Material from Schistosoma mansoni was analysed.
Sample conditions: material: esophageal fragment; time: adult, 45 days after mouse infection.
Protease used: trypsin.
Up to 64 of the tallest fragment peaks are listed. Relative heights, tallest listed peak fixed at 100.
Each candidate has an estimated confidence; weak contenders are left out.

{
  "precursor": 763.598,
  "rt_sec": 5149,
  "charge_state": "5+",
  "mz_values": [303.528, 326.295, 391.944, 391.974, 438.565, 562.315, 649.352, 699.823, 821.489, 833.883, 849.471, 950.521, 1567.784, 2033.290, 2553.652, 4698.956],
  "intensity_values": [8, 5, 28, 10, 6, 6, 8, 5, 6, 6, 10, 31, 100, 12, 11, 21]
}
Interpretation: SKLLHELPSASFIRNYLSAFAC[Carbamidomethyl]NPFTVTSSQLSK - 60%
Observed mass: 3812.954 Da
Ion assignments:
| m/z | ion |
|---|---|
| 562.32 | y5 |
| 649.35 | y6 |
| 821.49 | b7 |
| 849.47 | y8 |
| 950.52 | y9 |